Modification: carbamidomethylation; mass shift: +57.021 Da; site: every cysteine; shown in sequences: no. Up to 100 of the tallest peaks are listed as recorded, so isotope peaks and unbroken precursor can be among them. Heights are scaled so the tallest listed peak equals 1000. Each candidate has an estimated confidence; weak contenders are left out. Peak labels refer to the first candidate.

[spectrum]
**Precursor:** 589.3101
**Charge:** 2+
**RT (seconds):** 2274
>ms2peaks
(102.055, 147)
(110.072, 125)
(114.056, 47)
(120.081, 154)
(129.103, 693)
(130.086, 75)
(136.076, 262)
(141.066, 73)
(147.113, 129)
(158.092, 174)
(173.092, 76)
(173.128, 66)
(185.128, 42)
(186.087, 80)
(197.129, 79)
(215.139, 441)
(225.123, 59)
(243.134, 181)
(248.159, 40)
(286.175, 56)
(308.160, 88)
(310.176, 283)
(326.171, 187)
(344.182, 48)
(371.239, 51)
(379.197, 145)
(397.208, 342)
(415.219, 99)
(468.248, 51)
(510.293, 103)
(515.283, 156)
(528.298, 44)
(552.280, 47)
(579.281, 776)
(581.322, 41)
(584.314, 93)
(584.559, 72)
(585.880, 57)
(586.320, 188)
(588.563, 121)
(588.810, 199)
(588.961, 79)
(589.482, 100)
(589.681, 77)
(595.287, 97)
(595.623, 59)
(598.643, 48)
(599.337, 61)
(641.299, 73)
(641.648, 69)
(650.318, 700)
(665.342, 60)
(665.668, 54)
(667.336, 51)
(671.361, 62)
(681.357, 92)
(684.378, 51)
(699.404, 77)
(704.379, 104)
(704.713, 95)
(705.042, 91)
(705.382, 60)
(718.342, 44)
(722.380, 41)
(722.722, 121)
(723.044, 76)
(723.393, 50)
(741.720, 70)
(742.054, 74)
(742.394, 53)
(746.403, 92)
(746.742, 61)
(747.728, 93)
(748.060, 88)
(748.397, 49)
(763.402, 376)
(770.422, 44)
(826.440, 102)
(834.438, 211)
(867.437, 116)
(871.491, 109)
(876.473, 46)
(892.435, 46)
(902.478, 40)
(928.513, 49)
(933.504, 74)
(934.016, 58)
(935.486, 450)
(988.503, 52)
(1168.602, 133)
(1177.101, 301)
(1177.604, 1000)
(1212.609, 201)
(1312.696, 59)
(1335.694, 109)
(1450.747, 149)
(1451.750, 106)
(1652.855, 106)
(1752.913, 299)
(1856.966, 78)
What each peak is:
- y1, 147.11
- y5, 579.28
- y6, 650.32
- y7, 763.40
- y8, 834.44
- y9, 935.49
- y9++, 468.25
- b2, 243.13
- b3, 344.18
- b4, 415.22
- b5, 528.30
- b6, 599.34
- y1-H2O, 129.10
- y1-NH3, 130.09
- y5-CH4SO, 515.28
- y6-CH4SO, 586.32
- y7-CH4SO, 699.40
- y9-CH4SO, 871.49
- b2-H2O, 225.12
- b3-H2O, 326.17
- b4-H2O, 397.21
- b5-H2O, 510.29
- a1, 102.06
- a2, 215.14
- int. ITA, 286.18
Rank 1: EITALAPSTM(+15.99)K - 90%
Modifications: oxidation on M10; Monoisotopic mass: 1176.6060 Da; Matched intensity: 42%

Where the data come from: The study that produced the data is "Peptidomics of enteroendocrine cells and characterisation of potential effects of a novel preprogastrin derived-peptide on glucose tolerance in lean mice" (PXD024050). The sample is from Mus musculus. Peptidomics of mouse enteroendocrine cells (FACS-purified NeuroD1/YFP-positive cells), gastrointestinal tissue and primary intestinal culture supernatants to identify novel gut-derived peptides. Designs include regional comparison along the gut, basal versus forskolin/IBMX/glucose-stimulated secretion, and lean versus high fat diet-fed mice. Selected candidate peptides were then tested in vivo for effects on glucose tolerance. Keep in mind that nobody digested this sample with a protease before measuring it. Spectra from Q Exactive.